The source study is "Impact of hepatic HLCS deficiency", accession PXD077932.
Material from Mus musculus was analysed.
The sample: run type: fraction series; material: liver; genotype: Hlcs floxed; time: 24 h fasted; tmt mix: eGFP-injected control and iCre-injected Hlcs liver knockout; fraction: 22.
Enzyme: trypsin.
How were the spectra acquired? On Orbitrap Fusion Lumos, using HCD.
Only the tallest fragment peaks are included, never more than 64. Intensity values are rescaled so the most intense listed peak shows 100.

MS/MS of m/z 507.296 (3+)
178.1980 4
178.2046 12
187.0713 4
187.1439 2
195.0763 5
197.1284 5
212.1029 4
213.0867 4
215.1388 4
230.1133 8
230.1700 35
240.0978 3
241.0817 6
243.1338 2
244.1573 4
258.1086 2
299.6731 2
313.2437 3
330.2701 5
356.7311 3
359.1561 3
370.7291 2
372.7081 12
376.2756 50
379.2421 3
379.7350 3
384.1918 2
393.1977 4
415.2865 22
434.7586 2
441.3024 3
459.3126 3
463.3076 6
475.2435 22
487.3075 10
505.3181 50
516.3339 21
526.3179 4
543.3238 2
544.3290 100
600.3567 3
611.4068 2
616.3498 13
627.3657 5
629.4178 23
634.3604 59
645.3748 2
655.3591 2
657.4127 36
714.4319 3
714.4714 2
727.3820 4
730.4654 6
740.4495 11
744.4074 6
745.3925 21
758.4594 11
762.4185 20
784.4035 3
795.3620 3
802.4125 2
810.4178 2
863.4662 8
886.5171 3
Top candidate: K[TMT6plex]GELTQEEK[TMT6plex]
ID confidence: very strong, 98%
Runners-up: none
Modified residues: a TMT 6/10/11-plex tag on K1 and a TMT 6/10/11-plex tag on K9
Molecular formula: C60[13C]8H116N14[15N]2O22
Matched intensity: 83%
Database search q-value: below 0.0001
Species: Mus musculus
Peak annotations: y1 = 376.28, y2 = 505.32, y3 = 634.36, y4 = 762.42, y5 = 863.47, b2 = 415.29, b3 = 544.33, b4 = 657.41, b5 = 758.46, b5 2+ = 379.74, b6 = 886.52, y2-H2O = 487.31, y2-H2O 2+ = 244.16, y3-H2O = 616.35, y4-H2O = 744.41, y4-NH3 = 745.39, y4-H2O 2+ = 372.71, b3-H2O = 526.32, b5-H2O = 740.45, b5-H2O 2+ = 370.73, b6-H2O 2+ = 434.76, a1 = 330.27, a3 = 516.33, a4 = 629.42, a5 = 730.47, internal GE = 187.07, internal LT-CO = 187.14, internal LT-H2O = 197.13, internal TQ-H2O = 212.10, internal LT = 215.14, internal TQ = 230.11, internal QE-H2O = 240.10, internal EL = 243.13, internal QE = 258.11, internal TQE = 359.16, whole tag = 230.17